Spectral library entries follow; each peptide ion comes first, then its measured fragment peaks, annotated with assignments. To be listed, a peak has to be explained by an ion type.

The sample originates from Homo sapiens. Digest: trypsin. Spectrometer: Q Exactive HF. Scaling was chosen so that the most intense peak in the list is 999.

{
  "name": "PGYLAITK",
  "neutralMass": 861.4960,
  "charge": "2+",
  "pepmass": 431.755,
  "msms": [[248.16, 999, "y2"], [155.08, 666, "b2"], [147.11, 531, "y1"], [318.15, 473, "b3"], [405.21, 258, "int GYLA"], [765.44, 234, "y7"], [230.15, 220, "y2-H2O"], [334.17, 214, "int GYL"], [286.18, 211, "int AIT"], [502.27, 153, "b5"], [361.24, 132, "y3"], [348.19, 120, "int YLA"], [545.37, 105, "y5"], [290.15, 78, "a3"], [708.44, 62, "y6"]]
}
Estimated confidence: 0.98

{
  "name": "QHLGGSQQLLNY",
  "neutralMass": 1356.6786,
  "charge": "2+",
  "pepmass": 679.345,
  "msms": [[819.37, 999, "b8-NH3"], [836.40, 928, "b8"], [273.12, 903, "int GSQ"], [279.10, 649, "y2-NH3"], [296.12, 609, "y2"], [708.34, 586, "b7"], [932.46, 516, "b9-NH3"], [418.70, 512, "b8²⁺"], [818.39, 484, "b8-H2O"], [228.13, 465, "int LGG"], [949.50, 456, "b9"], [255.11, 435, "int GSQ-H2O"], [410.20, 418, "b8-NH3²⁺"], [249.10, 354, "b2-NH3"], [182.08, 349, "y1"], [931.48, 299, "b9-H2O"], [354.68, 297, "b7²⁺"], [345.67, 279, "b7-H2O²⁺"], [691.33, 269, "b7-NH3"], [580.29, 239, "b6"], [690.34, 218, "b7-H2O"], [266.13, 213, "b2"], [379.21, 198, "b3"], [563.27, 183, "b6-NH3"], [1062.56, 183, "b10"], [475.25, 173, "b9²⁺"], [248.12, 171, "b2-H2O"]]
}
Estimated confidence: 0.99

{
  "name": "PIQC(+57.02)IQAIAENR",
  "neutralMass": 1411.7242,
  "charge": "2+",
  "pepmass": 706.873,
  "msms": [[183.15, 999, "a2"], [801.41, 642, "y7"], [1074.52, 634, "y9"], [1202.59, 513, "y10"], [673.37, 418, "y6"], [914.50, 414, "y8"], [211.14, 386, "b2"], [489.25, 331, "y4"], [339.20, 325, "b3"], [289.16, 280, "y2"], [602.32, 236, "y5"], [1185.59, 231, "y10-NH3"], [592.80, 213, "y10-H2O²⁺"], [784.40, 172, "y7-NH3"], [499.23, 168, "b4"], [175.12, 137, "y1"], [402.18, 135, "int IQC(+57.02)"], [242.15, 97, "int IQ"], [1315.68, 95, "y11"], [418.20, 77, "y3"], [272.13, 74, "y2-NH3"], [783.41, 65, "y7-H2O"], [471.24, 60, "y4-H2O"], [1184.59, 57, "y10-H2O"], [473.21, 55, "int C(+57.02)IQA"], [1057.53, 50, "y9-NH3"], [313.19, 41, "int IQA"], [612.31, 39, "b5"]]
}
Estimated confidence: 0.99